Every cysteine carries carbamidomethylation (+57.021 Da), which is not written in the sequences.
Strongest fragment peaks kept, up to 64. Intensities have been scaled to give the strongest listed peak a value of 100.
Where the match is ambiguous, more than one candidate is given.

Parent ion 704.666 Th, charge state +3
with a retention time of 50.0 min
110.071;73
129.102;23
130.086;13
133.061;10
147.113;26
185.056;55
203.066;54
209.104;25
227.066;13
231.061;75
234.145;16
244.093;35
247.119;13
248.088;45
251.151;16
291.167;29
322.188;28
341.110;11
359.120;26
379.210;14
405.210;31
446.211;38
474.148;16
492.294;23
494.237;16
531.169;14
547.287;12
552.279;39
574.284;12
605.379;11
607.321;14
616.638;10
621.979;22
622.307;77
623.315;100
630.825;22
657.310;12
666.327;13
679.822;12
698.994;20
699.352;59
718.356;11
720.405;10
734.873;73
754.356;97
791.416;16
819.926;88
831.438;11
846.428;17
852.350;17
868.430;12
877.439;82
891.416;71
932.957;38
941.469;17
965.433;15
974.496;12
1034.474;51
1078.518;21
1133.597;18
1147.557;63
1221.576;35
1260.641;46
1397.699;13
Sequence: DDQDGLAHLLE[+14.0157]HMAFNGSK (prob. 90%)
Mods: methylation on E11; Theoretical neutral mass: 2110.9742 Da; Bond coverage: 18 of 18; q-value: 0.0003; Neutral mass: 2110.976 Da
Labelled peaks: 110.07 (imm. H), 129.10 (y1-18), 130.09 (y1-17), 147.11 (y1), 203.07 (a2), 209.10 (internal AH), 231.06 (b2), 234.15 (y2), 244.09 (internal DQ), 251.15 (internal HL), 291.17 (y3), 322.19 (internal LAH), 341.11 (b3-18), 359.12 (b3), 379.21 (internal GLAH), 405.21 (y4), 446.21 (y8^2+), 474.15 (b4), 531.17 (b5), 552.28 (y5), 574.28 (y10^2+), 622.31 (y11-17^2+), 623.32 (y6), 630.83 (y11^2+), 666.33 (y18^3+), 679.82 (b12^2+), 698.99 (precursor-17^3+), 699.35 (y12^2+), 734.87 (y13^2+), 754.36 (y7), 791.42 (y14^2+), 819.93 (y15^2+), 852.35 (b8), 868.43 (y16-18^2+), 877.44 (y16^2+), 891.42 (y8), 932.96 (y17-17^2+), 941.47 (y17^2+), 965.43 (b9), 1034.47 (y9), 1078.52 (b10), 1147.56 (y10), 1221.58 (b11), 1260.64 (y11), 1397.70 (y12)

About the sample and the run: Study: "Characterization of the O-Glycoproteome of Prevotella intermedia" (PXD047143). Sample from Prevotella intermedia ATCC 25611 = DSM 20706. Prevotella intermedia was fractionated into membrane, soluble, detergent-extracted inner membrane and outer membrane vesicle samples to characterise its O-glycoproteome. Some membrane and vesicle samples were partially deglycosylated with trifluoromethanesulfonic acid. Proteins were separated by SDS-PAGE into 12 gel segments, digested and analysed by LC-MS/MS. The sample: strain: ATCC 25611. Proteins were subjected to digestion with trypsin. Which instrument? Orbitrap Fusion Lumos.